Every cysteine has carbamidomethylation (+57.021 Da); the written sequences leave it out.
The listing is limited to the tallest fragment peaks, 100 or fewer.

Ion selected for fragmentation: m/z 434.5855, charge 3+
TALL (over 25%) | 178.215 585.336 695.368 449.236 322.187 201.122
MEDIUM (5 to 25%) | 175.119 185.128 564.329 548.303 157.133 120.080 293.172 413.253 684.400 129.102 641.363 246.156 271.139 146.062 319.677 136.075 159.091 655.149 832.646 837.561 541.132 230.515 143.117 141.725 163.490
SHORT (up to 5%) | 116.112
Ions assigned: none made
Sequences that fit: no confident match
Observed mass: 1300.735 Da

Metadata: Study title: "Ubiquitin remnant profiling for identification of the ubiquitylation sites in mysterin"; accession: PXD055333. The origin of the sample is Homo sapiens. Conditions of this sample: strain: HEK293T; material: cells; genotype: mysterin RZ finger mutant (H4509A) overexpression; extract: K-ε-GG ubiquitin remnant peptide enrichment. The digesting enzyme was trypsin. Fragmentation by HCD; spectra measured on Orbitrap Fusion Lumos.